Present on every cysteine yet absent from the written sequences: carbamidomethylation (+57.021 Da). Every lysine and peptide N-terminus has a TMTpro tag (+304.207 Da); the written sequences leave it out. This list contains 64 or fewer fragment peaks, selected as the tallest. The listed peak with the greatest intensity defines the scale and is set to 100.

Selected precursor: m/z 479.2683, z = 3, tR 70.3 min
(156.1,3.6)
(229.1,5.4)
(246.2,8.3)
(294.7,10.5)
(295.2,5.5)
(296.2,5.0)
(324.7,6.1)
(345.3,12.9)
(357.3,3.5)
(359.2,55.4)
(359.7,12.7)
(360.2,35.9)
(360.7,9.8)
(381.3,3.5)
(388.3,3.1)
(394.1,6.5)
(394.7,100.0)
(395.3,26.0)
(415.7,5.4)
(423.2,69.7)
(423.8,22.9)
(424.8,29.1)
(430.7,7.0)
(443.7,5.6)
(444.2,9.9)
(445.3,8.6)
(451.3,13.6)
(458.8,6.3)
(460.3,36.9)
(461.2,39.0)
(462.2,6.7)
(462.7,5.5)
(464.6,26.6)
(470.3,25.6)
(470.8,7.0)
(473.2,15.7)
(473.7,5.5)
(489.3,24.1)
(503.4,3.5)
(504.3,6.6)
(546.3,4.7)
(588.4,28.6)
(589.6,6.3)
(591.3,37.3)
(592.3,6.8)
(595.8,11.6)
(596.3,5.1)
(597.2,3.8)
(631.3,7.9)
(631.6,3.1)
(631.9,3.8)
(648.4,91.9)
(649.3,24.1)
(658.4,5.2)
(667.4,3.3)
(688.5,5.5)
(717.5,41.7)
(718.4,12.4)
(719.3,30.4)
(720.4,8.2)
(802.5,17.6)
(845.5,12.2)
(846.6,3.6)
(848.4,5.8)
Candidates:
1. ALVEAGMDVAR (prob. 99%)
Modified residues: only the fixed ones | Chemical formula: C55[13C]7H107N15[15N]2O19S | Precursor mass error: +0.4 ppm | Matched intensity: 62% | Bond coverage: 8 of 10 | Measured neutral mass: 1434.783 Da | Order not fixed by the main ion series: A1-L2, A10-R11
Fragment matches:
(156.1,3.6) (?)
(229.1,5.4) (?)
(246.2,8.3) (y2)
(294.7,10.5) (b3^2+)
(295.2,5.5) (?)
(296.2,5.0) (?)
(324.7,6.1) (y6^2+)
(345.3,12.9) (y3)
(357.3,3.5) (?)
(359.2,55.4) (?)
(359.7,12.7) (?)
(360.2,35.9) (?)
(360.7,9.8) (?)
(381.3,3.5) (?)
(388.3,3.1) (?)
(394.1,6.5) (?)
(394.7,100.0) (b5^2+)
(395.3,26.0) (?)
(415.7,5.4) (?)
(423.2,69.7) (b6^2+)
(423.8,22.9) (?)
(424.8,29.1) (y8^2+)
(430.7,7.0) (?)
(443.7,5.6) (?)
(444.2,9.9) (?)
(445.3,8.6) (?)
(451.3,13.6) (?)
(458.8,6.3) (?)
(460.3,36.9) (y4)
(461.2,39.0) (a2)
(462.2,6.7) (?)
(462.7,5.5) (?)
(464.6,26.6) (?)
(470.3,25.6) (?)
(470.8,7.0) (?)
(473.2,15.7) (?)
(473.7,5.5) (?)
(489.3,24.1) (b2)
(503.4,3.5) (?)
(504.3,6.6) (?)
(546.3,4.7) (b8^2+)
(588.4,28.6) (b3)
(589.6,6.3) (b3 iso1)
(591.3,37.3) (y5)
(592.3,6.8) (y5 iso1)
(595.8,11.6) (b9^2+)
(596.3,5.1) (?)
(597.2,3.8) (?)
(631.3,7.9) (?)
(631.6,3.1) (?)
(631.9,3.8) (?)
(648.4,91.9) (y6)
(649.3,24.1) (y6 iso1)
(658.4,5.2) (?)
(667.4,3.3) (?)
(688.5,5.5) (?)
(717.5,41.7) (b4)
(718.4,12.4) (b4 iso1)
(719.3,30.4) (y7)
(720.4,8.2) (y7 iso1)
(802.5,17.6) (?)
(845.5,12.2) (b6)
(846.6,3.6) (b6 iso1)
(848.4,5.8) (y8)

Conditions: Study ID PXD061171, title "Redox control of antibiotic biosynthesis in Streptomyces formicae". Organism of origin: Streptomyces formicae. Recorded for this sample: material: whole-cell biomass; medium: SFM agar; time: 5 days growth. For digestion, trypsin was used. Spectra were recorded on Orbitrap Eclipse using CID fragmentation. Fragment masses are of low resolution, good to about 0.5 m/z.